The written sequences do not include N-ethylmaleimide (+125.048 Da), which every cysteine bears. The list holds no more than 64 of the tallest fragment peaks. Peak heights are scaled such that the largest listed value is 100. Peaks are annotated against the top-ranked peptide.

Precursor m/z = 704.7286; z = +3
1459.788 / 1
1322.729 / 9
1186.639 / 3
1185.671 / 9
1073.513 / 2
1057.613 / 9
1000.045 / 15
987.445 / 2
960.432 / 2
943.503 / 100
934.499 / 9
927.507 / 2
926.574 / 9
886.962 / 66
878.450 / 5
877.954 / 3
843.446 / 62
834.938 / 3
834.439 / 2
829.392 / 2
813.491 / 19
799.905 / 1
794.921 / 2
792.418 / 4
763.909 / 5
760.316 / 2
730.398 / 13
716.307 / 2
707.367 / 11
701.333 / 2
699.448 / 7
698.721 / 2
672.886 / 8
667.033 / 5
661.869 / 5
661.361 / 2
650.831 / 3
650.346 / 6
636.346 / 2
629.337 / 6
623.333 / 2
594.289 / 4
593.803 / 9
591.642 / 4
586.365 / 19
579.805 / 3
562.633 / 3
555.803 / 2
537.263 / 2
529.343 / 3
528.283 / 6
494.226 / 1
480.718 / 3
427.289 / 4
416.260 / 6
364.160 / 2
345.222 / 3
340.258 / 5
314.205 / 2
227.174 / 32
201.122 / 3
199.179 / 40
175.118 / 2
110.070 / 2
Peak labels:
  175.118 y(1)+ +R
  345.222 y(3)+ +GI
  416.260 y(4)+ +A
  529.343 y(5)+ +I
  586.365 y(6)+ +G
  699.448 y(7)+ +L
  813.491 y(8)+ +N
  926.574 y(9)+ +I
  1057.613 y(10)+ +M
  1185.671 y(11)+ +Q
  1322.729 y(12)+ +H
  661.869 y(12)++
  1459.788 y(13)+ +H
  730.398 y(13)++
  794.921 y(14)++ +E
  843.446 y(15)++ +P
  886.962 y(16)++ +S
  591.642 y(16)+++
  943.503 y(17)++ +L
  629.337 y(17)+++
  1000.045 y(18)++ +L
  667.033 y(18)+++
  227.174 b(2)+ +LL
  340.258 b(3)+ +L
  427.289 b(4)+ +S
  927.507 b(8)+
  528.283 b(9)++ +Q
  593.803 b(10)++ +M
  650.346 b(11)++ +I
  707.367 b(12)++ +N
  763.909 b(13)++ +L
  792.418 b(14)++ +G
  834.439 y(15)-H2O++
  834.938 y(15)-NH3++
  877.954 y(16)-H2O++
  878.450 y(16)-NH3++
  934.499 y(17)-H2O++
  199.179 a(2)+
  698.721 precursor-H2O+++
  201.122 internal LS
  314.205 internal LLS
  364.160 internal PEH
  760.316 internal PEHHQM
  110.070 imm. H
Putative peptide: LLLSPEHHQMINLGIAGIR, 99%
Modified residues: none | Theoretical neutral mass: 2111.1674 Da | Error: -1.6 ppm | Explained intensity: 91% | Precursor neutral mass: 2111.164 Da

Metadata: Species in the dataset: Yarrowia lipolytica and Rhodotorula toruloides. Conditions of this sample: strain: IFO0880; material: cells; method: label-free data-dependent acquisition, Orbitrap Fusion Lumos. Cleaved with trypsin. The experiment used HCD for fragmentation.